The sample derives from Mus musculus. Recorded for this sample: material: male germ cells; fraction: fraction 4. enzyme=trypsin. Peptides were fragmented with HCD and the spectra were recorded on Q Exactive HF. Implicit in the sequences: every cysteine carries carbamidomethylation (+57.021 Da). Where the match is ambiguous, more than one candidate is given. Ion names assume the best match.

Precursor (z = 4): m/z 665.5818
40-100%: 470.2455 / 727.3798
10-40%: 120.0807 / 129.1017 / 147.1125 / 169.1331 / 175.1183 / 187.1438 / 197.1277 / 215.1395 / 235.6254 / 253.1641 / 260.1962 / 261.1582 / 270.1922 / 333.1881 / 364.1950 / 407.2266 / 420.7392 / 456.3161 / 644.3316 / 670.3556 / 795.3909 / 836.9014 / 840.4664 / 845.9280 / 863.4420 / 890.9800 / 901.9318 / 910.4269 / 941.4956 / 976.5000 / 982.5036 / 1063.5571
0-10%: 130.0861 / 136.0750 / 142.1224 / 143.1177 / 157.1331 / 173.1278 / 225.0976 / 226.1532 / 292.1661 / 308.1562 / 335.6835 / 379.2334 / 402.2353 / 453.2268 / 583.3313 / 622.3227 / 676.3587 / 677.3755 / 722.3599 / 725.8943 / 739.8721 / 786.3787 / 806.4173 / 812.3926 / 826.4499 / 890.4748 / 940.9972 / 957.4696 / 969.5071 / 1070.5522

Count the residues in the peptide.
24 residues.

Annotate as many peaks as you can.
imm(F) (120.0807), imm(Y) (136.0750), y(1) (175.1183), int(SH) (225.0976), y(4)(2+) (235.6254), b(2)-17 (253.1641), b(2) (270.1922), y(5)(2+) (292.1661), y(3) (333.1881), y(6)(2+) (335.6835), y(7)(2+) (364.1950), y(8)(2+) (420.7392), y(4)-17 (453.2268), y(4) (470.2455), y(5) (583.3313), b(11)(2+) (644.3316), y(6) (670.3556), b(5) (677.3755), b(13)-18(2+) (722.3599), y(7) (727.3798), b(14)-18(2+) (786.3787), b(14)(2+) (795.3909), b(6) (806.4173), b(15)-18(2+) (836.9014), y(8) (840.4664), b(7) (863.4420), b(16)-17(2+) (901.9318), b(16)(2+) (910.4269), y(9) (969.5071), b(9) (1063.5571), y(10) (1070.5522)

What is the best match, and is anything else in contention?
1. LRPYFEGLSHSSSQTEIGSIHSAR: confident

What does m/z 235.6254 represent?
The ion y(4)(2+) gives the peak at m/z 235.6254; it corresponds to the last 4 residues (HSAR), charge 2+.